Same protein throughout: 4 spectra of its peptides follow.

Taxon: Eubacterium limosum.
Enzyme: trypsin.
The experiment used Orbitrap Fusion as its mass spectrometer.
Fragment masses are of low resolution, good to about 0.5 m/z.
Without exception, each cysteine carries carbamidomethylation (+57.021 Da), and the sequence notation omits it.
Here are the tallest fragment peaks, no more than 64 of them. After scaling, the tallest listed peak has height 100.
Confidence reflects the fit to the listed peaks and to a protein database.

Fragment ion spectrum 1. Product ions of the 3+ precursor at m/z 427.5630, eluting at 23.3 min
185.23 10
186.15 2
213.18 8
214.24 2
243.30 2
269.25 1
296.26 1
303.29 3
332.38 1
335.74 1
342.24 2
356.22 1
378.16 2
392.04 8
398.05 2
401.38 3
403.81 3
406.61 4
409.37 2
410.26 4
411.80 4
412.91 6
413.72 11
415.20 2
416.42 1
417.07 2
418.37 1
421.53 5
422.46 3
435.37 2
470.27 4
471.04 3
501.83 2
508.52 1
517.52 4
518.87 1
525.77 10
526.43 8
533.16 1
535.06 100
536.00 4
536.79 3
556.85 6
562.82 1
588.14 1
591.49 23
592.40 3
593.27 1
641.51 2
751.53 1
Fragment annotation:
470.27,y8 2+
535.06,y9 2+ +E
591.49,y10 2+ +L
213.18,b2 +VL
526.43,b5 +EAI
525.77,y9-H2O 2+
185.23,a2
Plausible peptides: {"VLEAIDSDKYK": "firm"}

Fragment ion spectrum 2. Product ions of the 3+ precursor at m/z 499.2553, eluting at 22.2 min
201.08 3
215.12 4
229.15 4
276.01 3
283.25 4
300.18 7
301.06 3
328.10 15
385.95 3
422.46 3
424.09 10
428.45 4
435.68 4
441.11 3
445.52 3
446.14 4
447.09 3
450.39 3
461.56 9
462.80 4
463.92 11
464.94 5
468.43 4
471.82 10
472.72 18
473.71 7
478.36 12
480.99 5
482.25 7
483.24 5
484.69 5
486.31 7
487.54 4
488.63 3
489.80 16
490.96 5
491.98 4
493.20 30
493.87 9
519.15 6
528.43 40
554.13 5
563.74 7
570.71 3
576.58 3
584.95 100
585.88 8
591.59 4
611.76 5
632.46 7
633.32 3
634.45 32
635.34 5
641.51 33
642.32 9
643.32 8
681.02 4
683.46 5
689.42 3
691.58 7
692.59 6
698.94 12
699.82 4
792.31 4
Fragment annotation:
471.82,y9 2+
528.43,y10 2+ +L
584.95,y11 2+ +I
634.45,y12 2+ +V
229.15,b3 +GGN
441.11,b5 +VI
489.80,b10 2+
424.09,b5-NH3
201.08,a3
328.10,b4 or b7 2+
493.20,precursor-H2O 3+
Plausible peptides: {"GGNVILTADHGNAEK": "firm"}

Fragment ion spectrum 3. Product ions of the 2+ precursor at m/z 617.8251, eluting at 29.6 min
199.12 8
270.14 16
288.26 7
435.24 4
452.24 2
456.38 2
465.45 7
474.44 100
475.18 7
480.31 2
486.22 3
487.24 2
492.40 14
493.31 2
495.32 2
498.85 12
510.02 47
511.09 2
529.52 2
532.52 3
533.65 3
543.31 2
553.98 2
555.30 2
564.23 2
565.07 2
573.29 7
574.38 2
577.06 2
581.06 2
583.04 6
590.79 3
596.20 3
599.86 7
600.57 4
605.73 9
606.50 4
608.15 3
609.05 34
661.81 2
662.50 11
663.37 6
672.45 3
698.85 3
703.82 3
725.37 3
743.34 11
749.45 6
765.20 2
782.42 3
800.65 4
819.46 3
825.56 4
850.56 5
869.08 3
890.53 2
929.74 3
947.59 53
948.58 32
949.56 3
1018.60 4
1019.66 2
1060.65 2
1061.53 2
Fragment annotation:
435.24,y3 +FIR
492.40,y4 +G
662.50,y6 +GL
749.45,y7 +S
850.56,y8 +T
947.59,y9 +P
474.44,y9 2+
1018.60,y10 +A
510.02,y10 2+
486.22,b5
573.29,b6 +S
743.34,b8 +GL
1060.65,b11 +GFI
199.12,b2-H2O
270.14,b3-H2O
555.30,b6-H2O
725.37,b8-H2O
782.42,b9-H2O
609.05,precursor-H2O 2+
493.31,y4 13C
574.38,b6 13C
948.58,y9 13C
1019.66,y10 13C
Plausible peptides: {"DTAPTSGLGFIR": "firm"}

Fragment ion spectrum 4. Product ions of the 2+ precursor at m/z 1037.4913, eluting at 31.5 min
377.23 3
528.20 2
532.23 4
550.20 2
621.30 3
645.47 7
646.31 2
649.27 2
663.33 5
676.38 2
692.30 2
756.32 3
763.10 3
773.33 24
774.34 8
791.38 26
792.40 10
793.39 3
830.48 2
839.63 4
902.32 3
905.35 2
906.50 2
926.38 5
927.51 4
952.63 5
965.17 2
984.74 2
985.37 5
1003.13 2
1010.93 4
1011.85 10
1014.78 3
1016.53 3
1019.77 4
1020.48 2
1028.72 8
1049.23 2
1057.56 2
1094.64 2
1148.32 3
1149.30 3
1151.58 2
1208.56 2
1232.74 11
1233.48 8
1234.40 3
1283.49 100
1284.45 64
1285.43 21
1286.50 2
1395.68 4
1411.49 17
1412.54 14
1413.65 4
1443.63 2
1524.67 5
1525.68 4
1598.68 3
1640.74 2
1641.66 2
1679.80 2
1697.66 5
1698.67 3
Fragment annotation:
377.23,y3 +TEK
926.38,y8
1283.49,y11 +PEM
1411.49,y12 +Q
1524.67,y13 +L
952.63,y16 2+ +TYD
550.20,b5
663.33,b6 +L
791.38,b7 +Q
1598.68,b14
1697.66,b15 +V
532.23,b5-H2O
773.33,b7-H2O
1679.80,b15-H2O
792.40,b7 13C
927.51,y8 13C
1284.45,y11 13C
1412.54,y12 13C
1525.68,y13 13C
1698.67,b15 13C
Plausible peptides: {"VATYDLQPEMSAYEVTEK": "firm"}

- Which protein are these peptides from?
  2,3-bisphosphoglycerate-independent phosphoglycerate mutase (gpmI, A0AAC9QRA7).

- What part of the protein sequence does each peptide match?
  DTAPTSGLGFIR (154-165), VATYDLQPEMSAYEVTEK (362-379), VLEAIDSDKYK (380-390), GGNVILTADHGNAEK (433-447).

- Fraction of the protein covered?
  11% of the sequence (56 out of 510 residues).